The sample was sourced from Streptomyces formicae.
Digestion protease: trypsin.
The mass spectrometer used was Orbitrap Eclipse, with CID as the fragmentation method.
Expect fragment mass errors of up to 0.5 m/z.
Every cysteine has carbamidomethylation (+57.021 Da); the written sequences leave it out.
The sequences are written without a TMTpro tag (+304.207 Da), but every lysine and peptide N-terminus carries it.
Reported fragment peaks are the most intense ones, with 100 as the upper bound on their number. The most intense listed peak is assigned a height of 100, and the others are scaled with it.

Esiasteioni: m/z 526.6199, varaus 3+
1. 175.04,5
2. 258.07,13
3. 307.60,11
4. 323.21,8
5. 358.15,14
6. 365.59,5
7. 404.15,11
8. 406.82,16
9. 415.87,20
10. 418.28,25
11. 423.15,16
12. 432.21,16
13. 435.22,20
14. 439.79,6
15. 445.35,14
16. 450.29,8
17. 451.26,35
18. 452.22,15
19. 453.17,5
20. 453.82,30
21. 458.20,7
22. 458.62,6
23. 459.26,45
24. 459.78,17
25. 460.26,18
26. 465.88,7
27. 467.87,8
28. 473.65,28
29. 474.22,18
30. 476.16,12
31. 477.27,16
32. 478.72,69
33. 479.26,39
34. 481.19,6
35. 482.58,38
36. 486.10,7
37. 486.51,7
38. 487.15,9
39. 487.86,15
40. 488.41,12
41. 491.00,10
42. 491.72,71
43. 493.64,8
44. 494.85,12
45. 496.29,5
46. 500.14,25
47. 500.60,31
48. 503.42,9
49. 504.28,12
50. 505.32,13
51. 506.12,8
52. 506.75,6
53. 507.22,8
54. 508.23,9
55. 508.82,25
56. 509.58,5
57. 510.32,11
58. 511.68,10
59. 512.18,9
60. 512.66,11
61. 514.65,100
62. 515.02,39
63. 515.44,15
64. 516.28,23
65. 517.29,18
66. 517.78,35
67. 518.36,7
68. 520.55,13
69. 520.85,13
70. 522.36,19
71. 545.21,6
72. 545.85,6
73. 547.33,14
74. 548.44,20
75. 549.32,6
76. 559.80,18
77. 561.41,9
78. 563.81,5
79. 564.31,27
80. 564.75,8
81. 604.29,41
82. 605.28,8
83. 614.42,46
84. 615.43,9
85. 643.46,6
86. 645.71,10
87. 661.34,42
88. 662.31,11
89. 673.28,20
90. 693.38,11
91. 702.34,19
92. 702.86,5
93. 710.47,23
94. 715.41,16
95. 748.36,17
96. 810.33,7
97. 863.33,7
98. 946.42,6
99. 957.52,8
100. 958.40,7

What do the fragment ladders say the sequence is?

A precursor at m/z 526.6199 with charge 3+ means a neutral mass of 1576.838 Da.

With water plus a proton (19.018) as the starting point, the y ladder from the C-terminus reads:
y1 175.04: +156.02 = R
y? 460.26: +285.22 = a mass that would fit E + R, or V + W
y? 547.33: +87.07 = S
y? 604.29: +56.96 = G
y? 661.34: +57.05 = G
y? 748.36: +87.02 = S
y? 863.33: +114.97 = D
Between the last y ion and the whole peptide (MH+): 714.52 = a gap, not read here

For the b series, read from the N-terminus and start from a proton (1.007):
b1 418.28: +417.27 = L/I with the terminal +304.21
b3 614.42: +196.14 = a mass that would fit P + V
b4 715.41: +100.99 = T

Putting the steps together: L(196.14 Da)TDSGGS(285.22 Da)R. This is not a full sequence. Each L may be isoleucine.

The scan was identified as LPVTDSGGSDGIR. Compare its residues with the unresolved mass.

- PV: calculated 196.121, observed 196.14
- DGI: calculated 285.132, observed 285.22
The whole peptide comes to 1576.838 Da, against 1576.838 measured.

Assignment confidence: 99%
Assignments: y1 = 175.04 | b1 = 418.28 | y9++ = 432.21 | b6-H2O++ = 450.29 | b6++ = 459.26 | y4 = 460.26 | b7-H2O++ = 478.72 | y10++ = 482.58 | b7++ = 487.86 | b8++ = 516.28 | parent-H2O+++ = 520.85 | y5 = 547.33 | b9++ = 559.80 | y6 = 604.29 | y6 isotope = 605.28 | b3 = 614.42 | b3 isotope = 615.43 | y7 = 661.34 | y7 isotope = 662.31 | b12++ = 702.34 | b4 = 715.41 | y8 = 748.36 | y9 = 863.33 | y10-H2O = 946.42